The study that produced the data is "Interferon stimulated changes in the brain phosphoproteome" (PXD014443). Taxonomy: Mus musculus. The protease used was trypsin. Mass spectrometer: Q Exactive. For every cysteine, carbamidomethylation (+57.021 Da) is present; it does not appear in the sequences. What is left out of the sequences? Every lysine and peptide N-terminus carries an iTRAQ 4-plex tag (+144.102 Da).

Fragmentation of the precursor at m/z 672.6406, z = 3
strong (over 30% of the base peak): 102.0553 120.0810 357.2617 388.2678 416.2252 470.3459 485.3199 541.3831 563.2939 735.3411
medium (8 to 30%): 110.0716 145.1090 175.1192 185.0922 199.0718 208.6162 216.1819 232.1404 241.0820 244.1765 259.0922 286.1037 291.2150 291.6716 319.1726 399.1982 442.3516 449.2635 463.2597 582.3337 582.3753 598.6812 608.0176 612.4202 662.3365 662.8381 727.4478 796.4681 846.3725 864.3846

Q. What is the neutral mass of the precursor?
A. Subtract 1.00728 from the m/z and multiply the result by 3: 2014.900 Da.

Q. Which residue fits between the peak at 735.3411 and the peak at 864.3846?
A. The gap is 129.0435, which matches glutamate (E), residue mass 129.0426.

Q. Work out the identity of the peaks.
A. {"102.0553": "imm(E)", "120.0810": "imm(F)", "145.1090": "cleaved tag", "175.1192": "y1+", "185.0922": "internal-PS", "208.6162": "y4++", "216.1819": "a1+", "232.1404": "y2+", "241.0820": "internal-EE-H2O", "244.1765": "b1+", "259.0922": "internal-EE", "319.1726": "y3+", "357.2617": "b2+", "399.1982": "y4-NH3+", "416.2252": "y4+", "442.3516": "a3+", "470.3459": "b3+", "541.3831": "b4+", "563.2939": "y5+", "612.4202": "b5+", "727.4478": "b6+", "735.3411": "y7+", "796.4681": "b7-H3PO4+", "846.3725": "y8-H2O+", "864.3846": "y8+"}

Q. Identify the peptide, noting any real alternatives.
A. VLLAADS[+79.9663]EEEGDFPSGR
Confidence: 99%

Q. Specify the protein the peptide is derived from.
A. Mediator of DNA damage checkpoint protein 1 (Mdc1, Q5PSV9), residues 162 to 178.

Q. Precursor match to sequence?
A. Compared with the calculated m/z (672.6408), the error amounts to -0.3 ppm.

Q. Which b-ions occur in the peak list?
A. b1, b2, b3, b4, b5 and b6.